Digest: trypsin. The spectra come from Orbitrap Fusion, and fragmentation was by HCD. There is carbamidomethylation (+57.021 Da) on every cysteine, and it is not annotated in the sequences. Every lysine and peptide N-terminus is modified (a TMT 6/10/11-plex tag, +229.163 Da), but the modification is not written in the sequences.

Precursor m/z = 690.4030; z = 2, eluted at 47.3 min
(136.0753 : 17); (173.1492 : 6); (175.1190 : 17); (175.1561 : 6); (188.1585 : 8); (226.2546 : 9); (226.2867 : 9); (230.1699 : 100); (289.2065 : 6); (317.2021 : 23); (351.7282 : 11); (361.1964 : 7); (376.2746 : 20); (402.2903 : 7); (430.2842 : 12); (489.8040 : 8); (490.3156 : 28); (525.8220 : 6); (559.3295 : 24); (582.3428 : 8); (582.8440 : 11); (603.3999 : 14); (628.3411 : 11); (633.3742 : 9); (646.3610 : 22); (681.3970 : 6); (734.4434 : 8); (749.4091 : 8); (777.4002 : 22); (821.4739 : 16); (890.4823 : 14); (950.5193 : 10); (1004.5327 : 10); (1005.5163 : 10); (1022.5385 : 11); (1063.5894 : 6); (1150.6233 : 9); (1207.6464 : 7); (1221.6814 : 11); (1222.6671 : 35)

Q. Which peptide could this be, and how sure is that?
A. SLESMLNK
Probability correct: 0.99
Competing matches: n/a

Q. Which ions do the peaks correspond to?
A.
  230.1699 tag ion
  289.2065 a1+
  317.2021 b1+
  376.2746 y1+
  402.2903 a2+
  430.2842 b2+
  490.3156 y2+
  559.3295 b3+
  603.3999 y3+
  628.3411 b4-H2O+
  646.3610 b4+
  681.3970 precursor-H2O++
  734.4434 y4+
  749.4091 a5+
  777.4002 b5+
  821.4739 y5+
  890.4823 b6+
  950.5193 y6+
  1004.5327 b7+
  1063.5894 y7+

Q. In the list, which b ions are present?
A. b1, b2, b3, b4, b5, b6 and b7.